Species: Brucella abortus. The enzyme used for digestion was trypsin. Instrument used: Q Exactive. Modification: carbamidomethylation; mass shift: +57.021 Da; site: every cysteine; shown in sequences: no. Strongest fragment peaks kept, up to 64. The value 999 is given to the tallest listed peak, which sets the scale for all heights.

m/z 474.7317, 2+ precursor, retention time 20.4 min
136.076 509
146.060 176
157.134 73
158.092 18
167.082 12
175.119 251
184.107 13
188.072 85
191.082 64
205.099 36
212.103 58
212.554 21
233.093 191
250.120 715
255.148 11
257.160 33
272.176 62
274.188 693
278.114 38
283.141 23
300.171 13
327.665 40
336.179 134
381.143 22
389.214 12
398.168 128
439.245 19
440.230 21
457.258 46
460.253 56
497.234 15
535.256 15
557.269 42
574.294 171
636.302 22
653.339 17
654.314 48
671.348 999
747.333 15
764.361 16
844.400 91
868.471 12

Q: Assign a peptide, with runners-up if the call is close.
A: NYPNADVR - 99%

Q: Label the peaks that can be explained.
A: 136.08 -> immonium Y; 158.09 -> y1-NH3; 175.12 -> y1; 184.11 -> internal PN-CO; 212.10 -> internal PN; 250.12 -> a2; 257.16 -> y2-NH3; 274.19 -> y2; 278.11 -> b2; 283.14 -> internal PNA; 327.67 -> y6-NH3^2; 336.18 -> y6^2; 389.21 -> y3; 398.17 -> internal PNAD; 460.25 -> y4; 497.23 -> internal PNADV; 557.27 -> y5-NH3; 574.29 -> y5; 653.34 -> y6-H2O; 671.35 -> y6

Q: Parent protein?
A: Saccharopine dehydrogenase family protein (BruAb1_0361, Q57F24), residues 249 to 256.

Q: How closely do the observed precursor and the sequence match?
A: Against the calculated m/z of 474.7303, the error is +2.9 ppm.

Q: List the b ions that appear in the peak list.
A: b2.